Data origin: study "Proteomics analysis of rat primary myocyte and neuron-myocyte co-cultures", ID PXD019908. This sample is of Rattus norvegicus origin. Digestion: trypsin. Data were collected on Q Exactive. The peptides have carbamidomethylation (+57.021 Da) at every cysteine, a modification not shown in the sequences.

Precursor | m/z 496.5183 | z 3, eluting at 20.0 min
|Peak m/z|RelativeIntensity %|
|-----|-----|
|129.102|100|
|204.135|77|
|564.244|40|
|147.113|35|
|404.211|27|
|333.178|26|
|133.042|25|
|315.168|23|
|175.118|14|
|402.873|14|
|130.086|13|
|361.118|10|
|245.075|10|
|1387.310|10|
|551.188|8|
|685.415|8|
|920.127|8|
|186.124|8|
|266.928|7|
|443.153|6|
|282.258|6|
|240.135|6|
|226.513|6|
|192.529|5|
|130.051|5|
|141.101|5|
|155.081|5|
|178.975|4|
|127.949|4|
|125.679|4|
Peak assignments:
- y_1, 147.11
- y_2, 204.14
- y_3, 333.18
- y_4, 404.21
- y_5, 564.24
- b_4, 551.19
- y_1-H2O, 129.10
- y_1-NH3, 130.09
- y_2-H2O, 186.12
- y_3-H2O, 315.17
- internal DE, 245.08
- internal ECA, 361.12
- imm(C(cam)), 133.04
Rank 1: M(ox)CKDEDECAEGK, probability 0.99
Calculated monoisotopic mass: 1486.5374 Da | Mass error: -2.9 ppm | Bond coverage: 6 of 11 | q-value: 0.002 | Source protein: Fibrillin-1 (Fbn1, A6HPX0) | Residues: 2245-2256 | Precursor neutral mass: 1486.533 Da | Order not fixed by the main ion series: M1-D4, E5-E7